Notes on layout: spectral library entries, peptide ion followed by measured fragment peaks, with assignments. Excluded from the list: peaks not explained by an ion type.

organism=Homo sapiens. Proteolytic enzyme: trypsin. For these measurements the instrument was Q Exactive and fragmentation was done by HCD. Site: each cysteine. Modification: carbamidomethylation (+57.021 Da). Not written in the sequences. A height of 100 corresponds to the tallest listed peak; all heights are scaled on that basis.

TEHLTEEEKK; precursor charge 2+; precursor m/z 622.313
[129.102,84.2] = y1-H2O
[130.086,33.7] = y1-NH3
[147.113,54.4] = y1
[203.103,26.6] = a2
[223.155,22.5] = HL-CO internal
[231.098,15.6] = b2
[251.151,54.1] = HL internal
[275.208,44.4] = y2
[350.149,20.5] = b3-H2O
[368.156,100.0] = b3
[386.241,15.2] = y3-H2O
[481.239,36.8] = b4
[498.259,30.4] = y8-H2O²⁺
[507.267,94.2] = y8²⁺
[533.290,12.8] = y4
[564.277,13.4] = b5-H2O
[763.383,58.9] = y6
[876.468,48.2] = y7
[1013.529,29.1] = y8
Certainty: almost certain

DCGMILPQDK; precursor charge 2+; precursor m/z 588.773
[129.102,23.5] = y1-H2O
[130.086,9.1] = y1-NH3
[147.112,11.2] = y1
[262.139,12.4] = y2
[276.066,11.4] = b2
[302.153,7.0] = GMI internal
[333.086,41.4] = b3
[341.146,15.3] = PQD internal
[349.100,7.0] = CGM internal
[372.188,5.8] = y3-H2O
[373.174,10.2] = y3-NH3
[464.126,8.3] = b4
[469.242,8.3] = y4-H2O
[487.251,100.0] = y4
[582.329,5.8] = y5-H2O
[600.337,21.3] = y5
[713.415,10.9] = y6
[901.481,20.2] = y8
Certainty: almost certain

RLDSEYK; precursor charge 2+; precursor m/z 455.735
[129.102,44.5] = y1-H2O
[130.086,30.0] = y1-NH3
[136.076,57.1] = immonium Y
[147.113,41.6] = y1
[199.072,3.7] = SE-H2O internal
[217.082,10.3] = SE internal
[270.192,2.9] = b2
[292.166,5.8] = y2-H2O
[310.176,36.5] = y2
[385.219,26.9] = b3
[472.251,17.5] = b4
[526.253,6.7] = y4
[573.299,37.6] = a5
[583.285,4.8] = b5-H2O
[584.268,8.8] = b5-NH3
[601.294,100.0] = b5
[736.363,28.3] = a6
[764.359,18.4] = b6
Certainty: almost certain

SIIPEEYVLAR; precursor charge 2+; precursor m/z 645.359
[136.076,9.3] = immonium Y
[173.128,49.6] = a2
[175.119,12.1] = y1
[183.112,3.3] = b2-H2O
[183.149,4.2] = IP-CO internal
[199.108,9.4] = PE-CO internal
[201.123,48.0] = b2
[211.144,3.0] = IP internal
[227.103,14.6] = PE internal
[246.156,3.6] = y2
[314.208,2.8] = b3
[356.145,9.8] = PEE internal
[359.240,5.6] = y3
[458.310,8.5] = y4
[479.753,3.6] = y8-H2O²⁺
[488.758,40.6] = y8²⁺
[519.208,4.0] = PEEY internal
[545.300,2.7] = y9²⁺
[621.371,15.0] = y5
[731.360,2.8] = PEEYVL internal
[750.414,27.1] = y6
[861.445,2.8] = y7-H2O
[879.456,22.5] = y7
[959.482,2.8] = y8-NH3
[976.509,100.0] = y8
[1089.589,7.9] = y9
Certainty: almost certain

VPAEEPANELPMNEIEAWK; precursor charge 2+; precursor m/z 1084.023
[129.102,5.0] = y1-H2O
[130.086,4.8] = y1-NH3
[141.102,9.9] = PA-CO internal
[147.112,9.0] = y1
[159.091,15.3] = immonium W
[169.097,25.1] = PA internal
[169.133,15.9] = a2
[197.128,19.5] = b2
[201.087,7.8] = AE internal
[244.093,7.7] = NE internal
[250.155,4.7] = b3-H2O
[259.092,9.5] = EE internal
[268.165,10.5] = b3
[283.140,10.4] = PAN internal
[298.139,38.3] = PAE internal
[330.130,7.0] = AEE internal
[333.192,22.7] = y2
[343.143,10.3] = PMN internal
[357.177,7.6] = NEL internal
[369.214,8.9] = a4
[397.208,25.1] = b4
[404.229,14.6] = y3
[412.182,21.3] = EPAN internal
[427.182,65.0] = PAEE internal
[472.185,22.7] = PMNE internal
[498.257,19.4] = a5
[508.241,7.4] = b5-H2O
[525.267,16.1] = PANEL internal
[526.250,36.9] = b5
[533.272,16.9] = y4
[585.270,11.1] = PMNEI internal
[646.356,11.2] = y5
[714.312,13.4] = PMNEIE internal
[821.408,4.7] = y14²⁺
[889.441,7.4] = y7
[937.430,10.0] = b9
[1034.482,7.8] = y18²⁺
[1050.510,22.7] = b10
[1117.534,100.0] = y9
[1230.617,27.1] = y10
[1359.667,8.3] = y11
[1473.712,7.7] = y12
[1544.727,4.9] = y13
[1624.755,4.6] = y14-NH3
[1641.793,48.1] = y14
[1770.824,5.1] = y15
Certainty: almost certain

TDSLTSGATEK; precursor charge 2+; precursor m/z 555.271
[129.066,24.3] = GA internal
[129.102,73.5] = y1-H2O
[130.086,14.7] = y1-NH3
[147.113,26.4] = y1
[173.128,23.6] = SL-CO internal
[189.087,51.0] = a2
[201.123,13.0] = SL internal
[215.140,16.7] = LT internal
[216.099,10.8] = SGA internal
[217.082,100.0] = b2
[258.146,9.7] = y2-H2O
[276.157,17.5] = y2
[286.102,47.3] = b3-H2O
[304.115,26.2] = b3
[377.203,27.4] = y3
[399.186,11.6] = b4-H2O
[438.229,9.2] = y9-H2O²⁺
[505.263,27.5] = y5
[546.264,11.4] = precursor-H2O²⁺
[592.293,60.4] = y6
[675.327,12.9] = y7-H2O
[693.340,95.1] = y7
[806.429,33.3] = y8
[893.457,75.1] = y9
Certainty: almost certain